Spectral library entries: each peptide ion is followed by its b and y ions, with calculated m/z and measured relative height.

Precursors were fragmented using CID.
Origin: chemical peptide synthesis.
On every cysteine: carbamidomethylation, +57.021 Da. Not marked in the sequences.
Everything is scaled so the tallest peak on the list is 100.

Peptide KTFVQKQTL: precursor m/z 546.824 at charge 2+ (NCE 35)
[230.15, 23] b2+
[233.15, 36] y2+
[309.18, 1] y5++
[361.21, 13] y3+
[366.72, 3] b6++
[377.22, 14] b3+
[430.75, 27] b7++
[432.25, 10] y7++
[476.29, 43] b4+
[481.28, 100] b8++
[482.78, 1] y8++
[489.30, 60] y4+
[604.35, 39] b5+
[617.36, 39] y5+
[716.43, 38] y6+
[732.44, 98] b6+
[860.50, 37] b7+
[863.50, 64] y7+
[961.55, 2] b8+
[964.55, 96] y8+

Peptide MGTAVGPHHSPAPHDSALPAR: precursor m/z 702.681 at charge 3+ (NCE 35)
[246.16, 1] y2+
[264.17, 1] y5++
[290.12, 3] b3+
[343.21, 24] y3+
[361.15, 5] b4+
[376.18, 1] b8++
[433.73, 8] y8++
[456.29, 5] y4+
[460.22, 21] b5+
[482.25, 56] y9++
[488.23, 2] b10++
[517.24, 34] b6+
[527.33, 9] y5+
[536.75, 1] b11++
[566.30, 17] y11++
[572.27, 5] b12++
[609.81, 32] y12++
[614.30, 40] b7+
[614.36, 40] y6+
[678.34, 19] y13++
[689.33, 12] b14++
[729.39, 38] y7+
[746.84, 43] b15++
[746.87, 43] y14++
[751.36, 6] b8+
[795.40, 36] y15++
[823.91, 100] y16++
[866.45, 10] y8+
[873.45, 37] y17++
[882.42, 14] b18++
[888.41, 10] b9+
[908.96, 15] y18++
[963.50, 15] y9+
[975.45, 14] b10+
[1034.54, 5] y10+
[1072.50, 1] b11+
[1131.59, 12] y11+
[1143.54, 29] b12+
[1218.62, 6] y12+
[1240.59, 1] b13+
[1355.68, 3] y13+

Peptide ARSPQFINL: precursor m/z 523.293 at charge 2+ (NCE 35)
[228.15, 16] b2+
[246.14, 45] y2+
[315.18, 3] b3+
[344.18, 1] b6++
[359.23, 11] y3+
[400.72, 23] b7++
[412.23, 1] b4+
[457.75, 76] b8++
[506.30, 25] y4+
[540.29, 22] b5+
[634.36, 1] y5+
[687.36, 23] b6+
[731.41, 3] y6+
[800.44, 100] b7+
[818.44, 10] y7+
[914.48, 9] b8+

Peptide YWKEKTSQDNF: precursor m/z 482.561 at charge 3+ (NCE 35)
[166.09, 13] y1+
[280.13, 2] y2+
[304.15, 1] b4++
[350.15, 4] b2+
[368.19, 2] b5++
[395.16, 1] y3+
[420.20, 1] y7++
[462.23, 20] b7++
[478.24, 1] b3+
[523.21, 1] y4+
[526.26, 1] b8++
[548.77, 4] y9++
[583.78, 11] b9++
[607.29, 2] b4+
[610.25, 1] y5+
[640.80, 100] b10++
[641.81, 36] y10++
[711.29, 1] y6+
[735.38, 1] b5+
[836.43, 2] b6+

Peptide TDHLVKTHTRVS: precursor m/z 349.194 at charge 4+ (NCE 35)
[106.05, 1] y1+
[177.57, 1] b3++
[181.11, 1] y3++
[200.45, 1] y5+++
[205.12, 1] y2+
[217.08, 10] b2+
[231.64, 4] y4++
[234.12, 1] b4++
[234.13, 1] y6+++
[276.83, 1] y7+++
[283.65, 1] b5++
[300.17, 2] y5++
[309.85, 2] y8+++
[311.50, 10] b8+++
[354.14, 2] b3+
[361.22, 2] y3+
[393.23, 52] y10+++
[397.22, 4] b10+++
[398.22, 1] b7++
[414.74, 8] y7++
[430.24, 5] b11+++
[431.57, 100] y11+++
[462.27, 8] y4+
[464.27, 5] y8++
[466.75, 3] b8++
[467.22, 4] b4+
[517.27, 1] b9++
[520.81, 5] y9++
[566.29, 1] b5+
[595.33, 1] b10++
[599.33, 1] y5+
[644.86, 1] b11++
[694.39, 1] b6+
[700.37, 1] y6+
[828.47, 1] y7+

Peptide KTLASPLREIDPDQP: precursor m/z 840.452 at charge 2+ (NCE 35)
[244.13, 1] y2+
[343.23, 1] b3+
[356.22, 1] b7++
[359.16, 2] y3+
[414.27, 2] b4+
[434.27, 1] b8++
[456.21, 27] y4+
[485.24, 1] y8++
[501.30, 1] b5+
[555.34, 1] b10++
[571.24, 5] y5+
[590.30, 1] y10++
[598.36, 2] b6+
[612.85, 7] b11++
[633.82, 3] y11++
[661.38, 4] b12++
[669.34, 3] y12++
[684.32, 2] y6+
[711.44, 4] b7+
[718.89, 21] b13++
[776.40, 12] y14++
[782.92, 100] b14++
[813.36, 7] y7+
[867.54, 2] b8+
[969.46, 2] y8+
[996.58, 4] b9+
[1082.55, 3] y9+
[1109.67, 14] b10+
[1179.60, 7] y10+
[1224.69, 72] b11+
[1266.63, 5] y11+
[1321.75, 1] b12+
[1337.67, 1] y12+
[1436.77, 13] b13+
[1450.75, 1] y13+
[1551.80, 1] y14+
[1564.83, 1] b14+

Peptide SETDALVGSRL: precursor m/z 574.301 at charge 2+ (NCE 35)
[217.08, 5] b2+
[266.17, 1] y5++
[288.20, 6] y2+
[318.13, 2] b3+
[358.23, 1] y7++
[375.24, 9] y3+
[432.26, 62] y4+
[433.16, 12] b4+
[466.26, 4] y9++
[504.19, 7] b5+
[508.75, 100] b10++
[531.32, 33] y5+
[617.28, 17] b6+
[644.41, 12] y6+
[715.45, 6] y7+
[716.35, 35] b7+
[773.37, 5] b8+
[830.47, 4] y8+
[860.40, 5] b9+
[931.52, 10] y9+
[1016.50, 8] b10+

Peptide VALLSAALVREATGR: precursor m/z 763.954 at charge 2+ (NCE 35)
[232.14, 4] y2+
[284.20, 32] b3+
[333.19, 17] y3+
[397.28, 19] b4+
[404.23, 66] y4+
[451.26, 5] y8++
[484.31, 9] b5+
[486.78, 20] y9++
[522.30, 26] y10++
[533.27, 57] y5+
[555.35, 27] b6+
[562.35, 9] b11++
[565.82, 22] y11++
[622.36, 29] y12++
[626.39, 28] b7+
[648.39, 12] b13++
[678.90, 42] y13++
[689.37, 32] y6+
[714.42, 25] y14++
[739.47, 27] b8+
[788.44, 11] y7+
[838.54, 13] b9+
[901.52, 10] y8+
[972.56, 15] y9+
[994.64, 37] b10+
[1043.60, 16] y10+
[1123.68, 100] b11+
[1130.63, 19] y11+
[1194.72, 24] b12+
[1243.71, 5] y12+
[1295.77, 13] b13+
[1352.79, 48] b14+

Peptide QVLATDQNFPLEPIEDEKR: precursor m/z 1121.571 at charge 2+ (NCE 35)
[303.21, 1] y2+
[341.22, 1] b3+
[412.26, 1] b4+
[432.26, 11] y3+
[513.30, 1] b5+
[547.28, 8] y4+
[613.32, 1] y10++
[628.33, 5] b6+
[676.33, 7] y5+
[686.86, 1] y11++
[756.39, 2] b7+
[789.41, 1] y6+
[807.91, 33] y13++
[865.42, 3] y14++
[870.43, 4] b8+
[886.46, 99] y7+
[915.95, 8] y15++
[951.47, 12] y16++
[1008.01, 18] y17++
[1015.51, 18] y8+
[1017.50, 10] b9+
[1034.52, 1] b18++
[1057.54, 2] y18++
[1114.55, 1] b10+
[1128.59, 2] y9+
[1225.64, 100] y10+
[1227.64, 19] b11+
[1356.68, 9] b12+
[1372.71, 18] y11+
[1453.73, 1] b13+
[1486.75, 10] y12+
[1566.82, 1] b14+
[1614.81, 17] y13+
[1695.86, 1] b15+
[1729.84, 5] y14+
[1810.89, 2] b16+
[1830.89, 4] y15+
[1901.92, 2] y16+
[1939.93, 1] b17+

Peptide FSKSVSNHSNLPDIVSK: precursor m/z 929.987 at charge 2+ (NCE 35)
[333.21, 13] y3+
[363.20, 1] b3+
[443.26, 1] y8++
[444.22, 4] b8++
[446.30, 27] y4+
[450.23, 5] b4+
[549.30, 10] b5+
[555.30, 4] y10++
[561.32, 8] y5+
[601.30, 6] b11++
[612.32, 5] y11++
[636.34, 4] b6+
[649.83, 11] b12++
[655.84, 6] y12++
[658.38, 95] y6+
[705.37, 5] y13++
[707.34, 20] b13++
[748.89, 11] y14++
[750.38, 15] b7+
[763.88, 17] b14++
[771.46, 24] y7+
[812.94, 12] y15++
[813.42, 68] b15++
[856.45, 20] y16++
[856.93, 20] b16++
[885.50, 31] y8+
[887.44, 36] b8+
[972.54, 39] y9+
[974.47, 15] b9+
[1088.51, 14] b10+
[1109.59, 21] y10+
[1201.60, 100] b11+
[1223.64, 15] y11+
[1298.65, 2] b12+
[1310.67, 40] y12+
[1409.74, 9] y13+
[1413.68, 38] b13+
[1496.77, 18] y14+
[1526.76, 23] b14+
[1625.83, 28] b15+
[1712.86, 1] b16+

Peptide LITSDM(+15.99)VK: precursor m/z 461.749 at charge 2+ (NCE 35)
[147.11, 1] y1+
[227.18, 33] b2+
[246.18, 1] y2+
[298.14, 1] y5++
[328.22, 4] b3+
[348.67, 2] y6++
[393.22, 1] y3+
[405.21, 1] y7++
[415.26, 1] b4+
[508.24, 2] y4+
[530.28, 1] b5+
[595.28, 9] y5+
[677.32, 1] b6+
[696.32, 100] y6+
[776.39, 1] b7+
[809.41, 2] y7+

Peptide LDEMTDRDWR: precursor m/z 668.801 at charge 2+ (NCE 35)
[229.12, 1] b2+
[358.16, 1] b3+
[361.20, 71] y2+
[374.18, 1] y5++
[476.23, 1] y3+
[488.71, 1] b8++
[489.20, 1] b4+
[490.22, 5] y7++
[554.75, 33] y8++
[581.75, 1] b9++
[590.25, 1] b5+
[612.26, 2] y9++
[632.33, 7] y4+
[705.28, 2] b6+
[747.35, 1] y5+
[848.40, 1] y6+
[861.38, 1] b7+
[976.40, 100] b8+
[979.44, 1] y7+
[1108.48, 1] y8+
[1162.48, 1] b9+